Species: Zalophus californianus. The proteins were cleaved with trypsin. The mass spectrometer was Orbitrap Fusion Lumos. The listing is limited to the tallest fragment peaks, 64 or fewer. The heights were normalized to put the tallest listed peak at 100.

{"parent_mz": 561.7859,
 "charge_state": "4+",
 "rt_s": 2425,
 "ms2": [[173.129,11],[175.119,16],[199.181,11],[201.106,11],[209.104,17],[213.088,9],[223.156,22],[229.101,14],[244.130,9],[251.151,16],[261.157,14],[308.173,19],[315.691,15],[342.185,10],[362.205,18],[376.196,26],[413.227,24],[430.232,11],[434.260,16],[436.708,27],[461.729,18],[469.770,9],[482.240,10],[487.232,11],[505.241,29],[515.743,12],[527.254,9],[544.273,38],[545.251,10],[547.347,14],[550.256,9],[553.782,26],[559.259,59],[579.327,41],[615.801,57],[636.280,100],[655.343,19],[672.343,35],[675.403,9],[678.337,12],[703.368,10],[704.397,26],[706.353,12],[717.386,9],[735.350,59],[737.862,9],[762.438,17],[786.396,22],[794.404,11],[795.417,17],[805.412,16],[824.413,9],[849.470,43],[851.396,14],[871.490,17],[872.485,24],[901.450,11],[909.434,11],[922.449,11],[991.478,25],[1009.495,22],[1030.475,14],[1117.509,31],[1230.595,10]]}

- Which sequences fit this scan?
  KSVDKDPMLLSGTHVMEGSGR
Conf.: 0.99
Other possibilities: none

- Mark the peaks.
  175.119 y1
201.106 int(PM-28)
213.088 int(DP)
229.101 int(PM)
244.130 int(DK)
342.185 int(PML)
376.196 y4
430.232 b4
436.708 y8(2+)
487.232 y9(2+)
505.241 y5
515.743 y10(2+)
550.256 y11-18(2+)
559.259 y11(2+)
615.801 y12(2+)
636.280 y6
655.343 b6-18
672.343 y13(2+)
735.350 y7
737.862 y14(2+)
786.396 y15(2+)
901.450 b8
1030.475 y10
1117.509 y11
1230.595 y12
Apparently also in the isolation window: AHVIGTPC(+57.02)SSQISSLK, 3+, precursor 562.29. Ions: b2 209.104, b3 308.173, y4 434.260, y5 547.347, b6 579.327, y6 675.403, y7 762.438, y8 849.470